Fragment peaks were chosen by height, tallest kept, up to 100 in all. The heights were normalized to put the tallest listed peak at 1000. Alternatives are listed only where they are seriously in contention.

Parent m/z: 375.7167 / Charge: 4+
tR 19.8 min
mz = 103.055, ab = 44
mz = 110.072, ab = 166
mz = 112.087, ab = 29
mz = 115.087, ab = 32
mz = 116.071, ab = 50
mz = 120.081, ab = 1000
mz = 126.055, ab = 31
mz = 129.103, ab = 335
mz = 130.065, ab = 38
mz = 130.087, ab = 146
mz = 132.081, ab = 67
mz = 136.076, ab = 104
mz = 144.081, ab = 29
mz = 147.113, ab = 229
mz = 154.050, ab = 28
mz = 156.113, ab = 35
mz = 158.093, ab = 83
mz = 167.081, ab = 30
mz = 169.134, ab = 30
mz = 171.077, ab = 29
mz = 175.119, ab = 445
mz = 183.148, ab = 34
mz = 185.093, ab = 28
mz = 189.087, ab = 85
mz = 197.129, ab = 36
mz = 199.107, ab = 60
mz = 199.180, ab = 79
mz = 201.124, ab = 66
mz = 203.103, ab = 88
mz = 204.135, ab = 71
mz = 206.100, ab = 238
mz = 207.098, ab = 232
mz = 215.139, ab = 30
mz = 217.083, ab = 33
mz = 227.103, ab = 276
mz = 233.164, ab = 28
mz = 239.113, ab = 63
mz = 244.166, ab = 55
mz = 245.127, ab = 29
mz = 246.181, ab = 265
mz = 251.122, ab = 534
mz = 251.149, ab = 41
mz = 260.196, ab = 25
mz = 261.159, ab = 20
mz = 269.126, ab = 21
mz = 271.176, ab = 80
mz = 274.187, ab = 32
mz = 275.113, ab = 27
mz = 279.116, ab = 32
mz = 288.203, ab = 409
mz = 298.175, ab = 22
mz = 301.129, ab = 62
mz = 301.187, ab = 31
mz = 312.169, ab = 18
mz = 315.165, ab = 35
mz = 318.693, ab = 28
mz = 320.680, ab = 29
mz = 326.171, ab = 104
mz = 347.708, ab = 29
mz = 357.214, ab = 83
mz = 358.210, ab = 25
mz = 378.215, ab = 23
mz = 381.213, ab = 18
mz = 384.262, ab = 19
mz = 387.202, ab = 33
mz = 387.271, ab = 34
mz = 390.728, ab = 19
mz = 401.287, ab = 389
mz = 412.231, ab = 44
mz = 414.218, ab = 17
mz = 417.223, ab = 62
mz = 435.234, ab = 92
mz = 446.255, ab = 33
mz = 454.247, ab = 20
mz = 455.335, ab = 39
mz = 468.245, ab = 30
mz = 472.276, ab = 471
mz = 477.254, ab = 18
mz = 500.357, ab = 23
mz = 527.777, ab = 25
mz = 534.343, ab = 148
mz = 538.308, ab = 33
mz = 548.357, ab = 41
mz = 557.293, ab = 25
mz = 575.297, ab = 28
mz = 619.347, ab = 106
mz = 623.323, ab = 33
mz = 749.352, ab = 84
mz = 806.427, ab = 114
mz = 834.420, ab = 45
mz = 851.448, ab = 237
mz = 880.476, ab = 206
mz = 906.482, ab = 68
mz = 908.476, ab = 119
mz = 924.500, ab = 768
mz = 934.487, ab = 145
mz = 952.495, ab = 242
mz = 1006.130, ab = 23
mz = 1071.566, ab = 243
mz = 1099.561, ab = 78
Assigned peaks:
| m/z | ion |
|---|---|
| 112.087 | imm R-NH3 |
| 120.081 | imm F |
| 158.093 | y1-NH3 |
| 175.119 | y1 |
| 203.103 | a2 |
| 271.176 | y2-NH3 |
| 288.203 | y2 |
| 312.169 | b5-NH3²⁺ |
| 320.680 | b5²⁺ |
| 384.262 | y3-NH3 |
| 387.202 | b3 |
| 401.287 | y3 |
| 417.223 | b7-H2O²⁺ |
| 548.357 | y4 |
| 623.323 | b5-NH3 |
| 834.420 | b7-NH3 |
| 851.448 | b7 |
| 924.500 | a8 |
| 934.487 | b8-H2O |
| 952.495 | b8 |
| 1071.566 | a9 |
| 1099.561 | b9 |
Interpretation: TERPRPNTFIIR (0.99)
Modified residues: none | Matched intensity: 42% | Backbone bonds with an ion: 7 of 11 | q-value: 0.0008 | From protein: RAC-alpha serine/threonine-protein kinase (Akt1, P31750) | Protein positions: 65-76 | Taxon: Mus musculus | Residues whose order the peaks leave open: T1-R3, P4-R5, P6-N7

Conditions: In terms of species, the sample is from Mus musculus. The proteins had been digested by trypsin. Instrument = Q Exactive HF.